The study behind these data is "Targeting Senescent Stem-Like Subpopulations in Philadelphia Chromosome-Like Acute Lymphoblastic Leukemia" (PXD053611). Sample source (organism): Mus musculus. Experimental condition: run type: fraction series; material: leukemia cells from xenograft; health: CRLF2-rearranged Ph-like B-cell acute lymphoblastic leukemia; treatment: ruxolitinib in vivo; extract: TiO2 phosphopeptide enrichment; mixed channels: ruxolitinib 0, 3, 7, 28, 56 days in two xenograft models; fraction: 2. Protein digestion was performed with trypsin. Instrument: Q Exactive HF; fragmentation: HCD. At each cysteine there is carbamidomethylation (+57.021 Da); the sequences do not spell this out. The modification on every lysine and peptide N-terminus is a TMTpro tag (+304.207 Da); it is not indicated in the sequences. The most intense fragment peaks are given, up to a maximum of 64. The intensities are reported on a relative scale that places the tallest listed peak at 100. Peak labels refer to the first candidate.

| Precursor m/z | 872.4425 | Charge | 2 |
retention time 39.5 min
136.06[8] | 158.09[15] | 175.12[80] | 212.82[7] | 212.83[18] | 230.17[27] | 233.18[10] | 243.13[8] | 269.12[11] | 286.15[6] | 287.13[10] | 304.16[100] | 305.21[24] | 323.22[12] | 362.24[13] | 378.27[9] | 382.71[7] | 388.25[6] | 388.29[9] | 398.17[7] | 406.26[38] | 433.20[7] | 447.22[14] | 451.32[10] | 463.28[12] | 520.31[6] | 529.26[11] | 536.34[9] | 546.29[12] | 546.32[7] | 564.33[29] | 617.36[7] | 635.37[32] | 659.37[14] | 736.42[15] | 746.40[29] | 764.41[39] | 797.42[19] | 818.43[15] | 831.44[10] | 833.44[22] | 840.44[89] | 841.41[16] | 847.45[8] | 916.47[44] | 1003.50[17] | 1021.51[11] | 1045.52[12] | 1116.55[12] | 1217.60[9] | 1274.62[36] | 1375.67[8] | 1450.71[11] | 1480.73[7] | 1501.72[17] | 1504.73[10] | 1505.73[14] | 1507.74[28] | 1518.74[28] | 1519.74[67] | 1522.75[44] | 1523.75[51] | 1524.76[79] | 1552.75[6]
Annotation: y2 at 304.16 | precursor-CH4SO²⁺ at 840.44 | y1 at 175.12 | y8-CH4SO at 916.47 | b5 at 764.41 | b1 at 406.26 | y12-CH4SO at 1274.62 | b4 at 635.37 | b3 at 564.33 | y6 at 746.40 | tag ion at 305.21 | y7 at 833.44 | y1-NH3 at 158.09 | a5 at 736.42 | y5 at 659.37 | b2 at 463.28 | y4 at 546.29 | y10-CH4SO at 1116.55 | y9-CH4SO at 1045.52 | b8-CH4SO at 1021.51 | y4-NH3 at 529.26 | y2-NH3 at 287.13 | a1 at 378.27 | a3 at 536.34 | y11-CH4SO at 1217.60 | b6-CH4SO at 847.45 | b4-H2O at 617.36 | y3 at 433.20 | b3-H2O at 546.32 | y2-H2O at 286.15
What it could be:
- TGTAEM(ox)SSILEER	99%
Elemental formula: C65[13C]7H123N17[15N]2O28S
Monoisotopic mass: 1742.8681 Da
Precursor error: +1.3 ppm
Protein match: ATP synthase F(1) complex subunit alpha, mitochondrial (Atp5f1a, Q03265)
Species: Mus musculus
Precursor neutral mass: 1742.870 Da